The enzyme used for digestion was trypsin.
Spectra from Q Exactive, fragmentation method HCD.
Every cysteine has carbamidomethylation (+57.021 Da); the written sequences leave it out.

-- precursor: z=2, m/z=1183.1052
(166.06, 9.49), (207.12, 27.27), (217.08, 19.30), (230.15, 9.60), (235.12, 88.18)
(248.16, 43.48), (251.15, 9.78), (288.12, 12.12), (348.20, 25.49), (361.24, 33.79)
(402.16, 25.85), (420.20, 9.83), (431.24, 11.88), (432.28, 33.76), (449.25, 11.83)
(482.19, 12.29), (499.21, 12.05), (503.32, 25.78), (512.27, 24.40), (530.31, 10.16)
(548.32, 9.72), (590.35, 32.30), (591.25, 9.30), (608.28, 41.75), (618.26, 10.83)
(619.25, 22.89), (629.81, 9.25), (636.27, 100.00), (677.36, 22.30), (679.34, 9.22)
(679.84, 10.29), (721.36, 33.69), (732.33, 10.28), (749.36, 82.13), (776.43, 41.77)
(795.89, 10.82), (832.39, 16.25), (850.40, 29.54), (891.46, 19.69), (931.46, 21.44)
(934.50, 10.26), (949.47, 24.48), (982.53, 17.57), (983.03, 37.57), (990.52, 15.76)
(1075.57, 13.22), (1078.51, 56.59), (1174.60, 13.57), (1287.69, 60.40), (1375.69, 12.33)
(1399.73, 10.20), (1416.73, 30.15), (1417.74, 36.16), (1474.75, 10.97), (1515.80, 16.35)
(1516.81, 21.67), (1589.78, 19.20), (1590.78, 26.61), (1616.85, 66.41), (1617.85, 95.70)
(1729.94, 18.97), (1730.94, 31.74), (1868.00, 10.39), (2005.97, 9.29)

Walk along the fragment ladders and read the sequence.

The precursor m/z of 1183.1052 at charge 2+ translates to a neutral mass of 2364.196 Da.

The y ions, taken from the C-terminus, build up from water plus a proton (19.018):
y2 248.16: +229.14 = perhaps K + T (order unknown)
y3 361.24: +113.08 = L/I
y4 432.28: +71.04 = A
y5 503.32: +71.04 = A
y6 590.35: +87.03 = S
y7 776.43: +186.08 = W
y8 891.46: +115.03 = D
y9 990.52: +99.06 = V
y ion 1287.69: +297.17 = a stretch of undetermined residues
y ion 1416.73: +129.04 = E
y ion 1515.80: +99.07 = V
y ion 1616.85: +101.05 = T
y ion 1729.94: +113.09 = L/I
From the final y ion to the whole peptide (MH+): 635.26 = a stretch of undetermined residues

Starting from a proton (1.007), the b series reads from the N-terminus:
b2 217.08: +216.07 = perhaps D + T, or E + S (order unknown)
b3 288.12: +71.04 = A
b4 402.16: +114.04 = N
b5 499.21: +97.05 = P
b6 636.27: +137.06 = H
b7 749.36: +113.09 = L/I
b8 850.40: +101.04 = T
b9 949.47: +99.07 = V
b10 1078.51: +129.04 = E
b ion 1375.69: +297.18 = a stretch of undetermined residues
b ion 1474.75: +99.06 = V
b ion 1589.78: +115.03 = D

Sequence with mass gaps: (216.07 Da)ANPHLTVE(297.18 Da)VDWSAAL(229.14 Da). L stands for leucine or isoleucine, which have the same mass.

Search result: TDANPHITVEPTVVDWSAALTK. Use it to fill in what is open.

Gap 216.07 -> TD (216.075)
Gap 297.18 -> PTV (297.169)
Gap 229.14 -> TK (229.143)
Whole peptide: calculated 2364.196 Da, measured 2364.196.

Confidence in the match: confident
Ion assignments: int. PH-CO at 207.12 | b2 at 217.08 | y2-H2O at 230.15 | int. PH at 235.12 | y2 at 248.16 | int. HI at 251.15 | b3 at 288.12 | int. PHI at 348.20 | y3 at 361.24 | b4 at 402.16 | int. ANPH at 420.20 | y4 at 432.28 | int. PHIT at 449.25 | b5-NH3 at 482.19 | b5 at 499.21 | y5 at 503.32 | int. PTVVD at 512.27 | int. PHITV at 548.32 | y6 at 590.35 | a6 at 608.28 | b6-H2O at 618.26 | b6-NH3 at 619.25 | b12-H2O 2+ at 629.81 | b6 at 636.27 | int. PHITVE at 677.36 | b13-H2O 2+ at 679.34 | b13-H2O 2+ iso1 at 679.84 | a7 at 721.36 | b7-NH3 at 732.33 | b7 at 749.36 | y7 at 776.43 | b8-H2O at 832.39 | b8 at 850.40 | y8 at 891.46 | b9-H2O at 931.46 | b9 at 949.47 | y18 2+ at 982.53 | y18 2+ iso1 at 983.03 | y9 at 990.52 | b10 at 1078.51 | p-NH3 2+ at 1174.60 | y12 at 1287.69 | b13 at 1375.69 | y13 at 1416.73 | y13 iso1 at 1417.74 | b14 at 1474.75 | y14 at 1515.80 | y14 iso1 at 1516.81 | b15 at 1589.78 | b15 iso1 at 1590.78 | y15 at 1616.85 | y15 iso1 at 1617.85 | y16 at 1729.94 | y16 iso1 at 1730.94